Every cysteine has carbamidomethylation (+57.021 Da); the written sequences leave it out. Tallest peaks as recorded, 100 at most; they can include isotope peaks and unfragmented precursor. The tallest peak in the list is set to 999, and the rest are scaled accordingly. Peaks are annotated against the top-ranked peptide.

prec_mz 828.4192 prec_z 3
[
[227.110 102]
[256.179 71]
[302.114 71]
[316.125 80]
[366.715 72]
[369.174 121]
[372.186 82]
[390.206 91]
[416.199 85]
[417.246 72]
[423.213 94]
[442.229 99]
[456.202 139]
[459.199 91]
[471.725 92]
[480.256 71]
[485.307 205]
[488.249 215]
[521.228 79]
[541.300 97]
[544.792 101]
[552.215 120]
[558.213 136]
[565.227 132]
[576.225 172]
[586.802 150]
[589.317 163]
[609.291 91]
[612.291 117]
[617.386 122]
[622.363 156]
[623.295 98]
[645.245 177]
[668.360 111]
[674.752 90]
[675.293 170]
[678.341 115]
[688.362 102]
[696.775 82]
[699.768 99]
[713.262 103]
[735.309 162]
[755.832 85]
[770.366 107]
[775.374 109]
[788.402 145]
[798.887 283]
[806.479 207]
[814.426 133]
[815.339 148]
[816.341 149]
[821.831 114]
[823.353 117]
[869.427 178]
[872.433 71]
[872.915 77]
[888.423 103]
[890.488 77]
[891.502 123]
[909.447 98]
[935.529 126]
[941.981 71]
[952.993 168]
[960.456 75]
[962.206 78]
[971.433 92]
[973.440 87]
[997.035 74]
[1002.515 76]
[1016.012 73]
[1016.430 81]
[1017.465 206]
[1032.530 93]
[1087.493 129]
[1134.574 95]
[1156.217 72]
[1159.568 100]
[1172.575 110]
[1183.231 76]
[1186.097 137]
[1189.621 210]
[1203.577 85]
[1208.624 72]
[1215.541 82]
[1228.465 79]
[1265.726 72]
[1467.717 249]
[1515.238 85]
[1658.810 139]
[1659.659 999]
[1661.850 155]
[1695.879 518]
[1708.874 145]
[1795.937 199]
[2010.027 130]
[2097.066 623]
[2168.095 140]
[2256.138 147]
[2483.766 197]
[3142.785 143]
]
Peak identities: 485.31 [y4], 622.36 [y5 +H], 806.48 [y7 +AL], 935.53 [y8 +E], 1695.88 [y15], 2010.03 [y18 +SQV], 2097.07 [y19 +S], 2168.10 [y20 +A], 960.46 [b10], 688.36 [y12-NH3++], 952.99 [y17-H2O++], 369.17 [b4-H2O], 456.20 [b5-H2O], 770.37 [b8-H2O]
Rank 1: LDSASSQVATMQSELEALHPQLK (0.90)
Modifications: none
Molecular formula: C105H175N29O38S
Calculated mass: 2482.2374 Da
Precursor mass error: -0.6 ppm
Matched intensity: 21%
Observed mass: 2482.236 Da

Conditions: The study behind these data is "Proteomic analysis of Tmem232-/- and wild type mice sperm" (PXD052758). The sample was sourced from Mus musculus. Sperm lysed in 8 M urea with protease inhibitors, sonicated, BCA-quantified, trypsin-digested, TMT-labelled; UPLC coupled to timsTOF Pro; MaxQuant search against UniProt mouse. The sample: material: sperm from caudal epididymis; time: 8 weeks old; multiplexed genotypes: Tmem232 knockout and wild type. Digest: trypsin. The mass spectrometer used for acquisition was timsTOF Pro. Fragments with a clear isotope pattern were recalculated as singly charged ions.